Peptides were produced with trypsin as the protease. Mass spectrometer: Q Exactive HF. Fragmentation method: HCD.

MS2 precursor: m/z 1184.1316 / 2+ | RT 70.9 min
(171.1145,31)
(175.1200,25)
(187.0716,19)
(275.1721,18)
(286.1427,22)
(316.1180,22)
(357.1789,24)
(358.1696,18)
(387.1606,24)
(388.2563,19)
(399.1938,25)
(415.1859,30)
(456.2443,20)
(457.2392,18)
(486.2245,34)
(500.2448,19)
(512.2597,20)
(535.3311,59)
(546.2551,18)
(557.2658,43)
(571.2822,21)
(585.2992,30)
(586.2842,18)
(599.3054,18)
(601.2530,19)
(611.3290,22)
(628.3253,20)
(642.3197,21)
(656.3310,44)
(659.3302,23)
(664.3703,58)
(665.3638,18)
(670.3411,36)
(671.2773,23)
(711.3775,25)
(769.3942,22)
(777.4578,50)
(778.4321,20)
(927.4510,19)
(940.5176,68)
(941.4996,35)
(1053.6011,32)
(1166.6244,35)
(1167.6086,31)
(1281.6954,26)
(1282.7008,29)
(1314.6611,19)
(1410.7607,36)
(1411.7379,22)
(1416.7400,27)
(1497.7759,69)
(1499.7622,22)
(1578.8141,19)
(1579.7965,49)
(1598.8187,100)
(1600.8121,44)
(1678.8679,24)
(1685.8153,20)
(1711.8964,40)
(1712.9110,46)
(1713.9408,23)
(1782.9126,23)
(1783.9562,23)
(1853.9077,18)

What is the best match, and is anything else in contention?
AVVGEEALTSEDLLYLEFLQK (99%)

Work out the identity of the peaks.
mz,ion
171.1145,b2
275.1721,y2
286.1427,VGE internal
388.2563,y3
415.1859,VGEE internal
456.2443,b5
535.3311,y4
585.2992,b6
656.3310,b7
664.3703,y5
769.3942,b8
777.4578,y6
940.5176,y7
1053.6011,y8
1281.6954,y10
1282.7008,y10+i
1314.6611,b13
1410.7607,y11
1497.7759,y12
1598.8187,y13
1711.8964,y14
1712.9110,y14+i